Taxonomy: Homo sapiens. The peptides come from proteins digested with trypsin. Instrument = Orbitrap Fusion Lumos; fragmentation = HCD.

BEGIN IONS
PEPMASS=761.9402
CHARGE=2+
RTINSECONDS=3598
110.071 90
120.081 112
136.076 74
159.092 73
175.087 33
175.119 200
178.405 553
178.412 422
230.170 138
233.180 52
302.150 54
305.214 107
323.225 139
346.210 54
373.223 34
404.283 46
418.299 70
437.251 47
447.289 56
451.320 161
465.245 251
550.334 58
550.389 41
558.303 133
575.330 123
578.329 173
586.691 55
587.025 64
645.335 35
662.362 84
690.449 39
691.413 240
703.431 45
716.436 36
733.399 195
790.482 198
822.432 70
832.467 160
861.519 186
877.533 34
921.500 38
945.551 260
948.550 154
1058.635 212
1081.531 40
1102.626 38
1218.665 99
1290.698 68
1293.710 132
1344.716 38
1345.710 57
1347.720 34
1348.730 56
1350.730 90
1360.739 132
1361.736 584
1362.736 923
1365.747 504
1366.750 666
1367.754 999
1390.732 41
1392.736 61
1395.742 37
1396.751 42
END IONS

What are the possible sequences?
- (+304.21)-C(+57.02)ILVASPGFVR | high, 99%

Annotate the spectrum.
mz,ion
120.081,F immonium
175.119,y1
302.150,internal PGF
305.214,tag ion
437.251,a1
465.245,b1
550.334,a2
558.303,y5-NH3
575.330,y5
578.329,b2
645.335,y6-NH3
662.362,y6
691.413,b3
733.399,y7
790.482,b4
832.467,y8
861.519,b5
945.551,y9
948.550,b6
1058.635,y10
1102.626,b8

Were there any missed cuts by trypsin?
Zero.